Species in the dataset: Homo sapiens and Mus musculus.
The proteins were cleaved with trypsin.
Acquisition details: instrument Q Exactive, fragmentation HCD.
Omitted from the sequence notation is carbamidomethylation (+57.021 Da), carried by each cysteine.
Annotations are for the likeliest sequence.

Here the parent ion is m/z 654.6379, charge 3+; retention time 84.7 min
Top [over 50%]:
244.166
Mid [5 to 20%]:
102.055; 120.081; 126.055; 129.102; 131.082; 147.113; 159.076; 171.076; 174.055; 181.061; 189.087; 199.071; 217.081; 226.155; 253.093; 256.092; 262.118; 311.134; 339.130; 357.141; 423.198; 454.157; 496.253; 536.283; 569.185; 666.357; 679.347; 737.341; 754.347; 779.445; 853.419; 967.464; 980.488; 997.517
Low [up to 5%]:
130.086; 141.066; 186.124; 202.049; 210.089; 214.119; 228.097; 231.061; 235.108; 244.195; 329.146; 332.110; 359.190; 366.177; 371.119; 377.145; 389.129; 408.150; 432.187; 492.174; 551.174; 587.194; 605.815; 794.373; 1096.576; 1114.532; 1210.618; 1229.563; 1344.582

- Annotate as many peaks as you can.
  y1 147.113; y2 244.166; y3 359.190; y4 496.253; y6 666.357; y7 779.445; y8 997.517; y9 1096.576; y10 1210.618; y10(2+) 605.815; y11(2+) 679.347; y13(2+) 794.373; b2 217.081; y1-18 129.102; y1-17 130.086; y2-18 226.155; y8-17 980.488; b2-18 199.071; b3-18 256.092; b4-18 357.141; b6-18 587.194; a1 102.055; a2 189.087; internal GT-28 131.082; internal GT-18 141.066; internal GT 159.076; internal NV-28 186.124; internal NV 214.119; internal DD 231.061; internal HD 253.093; internal FN 262.118; internal TDD 332.110; internal LHD 366.177; internal DFN 377.145; internal GTDD 389.129; internal GLHD 423.198; internal NVW(+31.99) 432.187; internal DDFN 492.174; imm F 120.081

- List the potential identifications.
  {"ESGTDDFNVW(+31.99)IGLHDPK": "very likely"}